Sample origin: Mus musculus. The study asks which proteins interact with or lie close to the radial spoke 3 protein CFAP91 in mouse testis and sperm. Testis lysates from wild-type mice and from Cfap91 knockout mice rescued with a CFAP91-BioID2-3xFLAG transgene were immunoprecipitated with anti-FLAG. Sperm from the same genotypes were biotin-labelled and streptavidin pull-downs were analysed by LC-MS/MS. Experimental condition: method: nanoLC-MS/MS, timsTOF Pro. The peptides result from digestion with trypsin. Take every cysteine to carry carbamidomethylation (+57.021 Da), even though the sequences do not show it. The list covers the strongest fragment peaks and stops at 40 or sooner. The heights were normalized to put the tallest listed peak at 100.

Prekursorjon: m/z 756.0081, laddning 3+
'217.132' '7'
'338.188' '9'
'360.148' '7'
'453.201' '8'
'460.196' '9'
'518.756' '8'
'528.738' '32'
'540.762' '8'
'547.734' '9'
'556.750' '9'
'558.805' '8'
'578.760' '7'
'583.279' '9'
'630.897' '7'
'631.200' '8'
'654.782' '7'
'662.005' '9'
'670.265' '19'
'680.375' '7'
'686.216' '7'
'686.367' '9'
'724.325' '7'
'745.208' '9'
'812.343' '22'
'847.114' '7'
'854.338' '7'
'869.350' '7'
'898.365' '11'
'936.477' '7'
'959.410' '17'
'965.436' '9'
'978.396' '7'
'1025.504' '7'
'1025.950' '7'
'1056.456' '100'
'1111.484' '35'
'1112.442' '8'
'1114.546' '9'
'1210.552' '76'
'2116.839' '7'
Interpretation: SKPLDPDDNEVPFTEEDYR - 90%
PTMs: none | Theoretical neutral mass: 2265.0073 Da | Precursor mass error: -2.1 ppm | Intensity explained: 61% | Source protein: Adenylate kinase 7 (Ak7, Q9D2H2) | Order not shown by the fragments: S1-K2, P3-E10, T14-E16, Y18-R19
Labelled peaks:
'217.132' '7' "unassigned"
'338.188' '9' "y2"
'360.148' '7' "unassigned"
'453.201' '8' "y3"
'460.196' '9' "unassigned"
'518.756' '8' "unassigned"
'528.738' '32' "y8²⁺"
'540.762' '8' "unassigned"
'547.734' '9' "b10-NH3²⁺"
'556.750' '9' "unassigned"
'558.805' '8' "unassigned"
'578.760' '7' "unassigned"
'583.279' '9' "unassigned"
'630.897' '7' "unassigned"
'631.200' '8' "unassigned"
'654.782' '7' "unassigned"
'662.005' '9' "unassigned"
'670.265' '19' "int PDDNEV"
'680.375' '7' "unassigned"
'686.216' '7' "unassigned"
'686.367' '9' "unassigned"
'724.325' '7' "unassigned"
'745.208' '9' "unassigned"
'812.343' '22' "y6"
'847.114' '7' "unassigned"
'854.338' '7' "unassigned"
'869.350' '7' "unassigned"
'898.365' '11' "unassigned"
'936.477' '7' "unassigned"
'959.410' '17' "y7"
'965.436' '9' "b9-NH3"
'978.396' '7' "unassigned"
'1025.504' '7' "unassigned"
'1025.950' '7' "y17²⁺"
'1056.456' '100' "y8"
'1111.484' '35' "b10"
'1112.442' '8' "unassigned"
'1114.546' '9' "unassigned"
'1210.552' '76' "b11"
'2116.839' '7' "unassigned"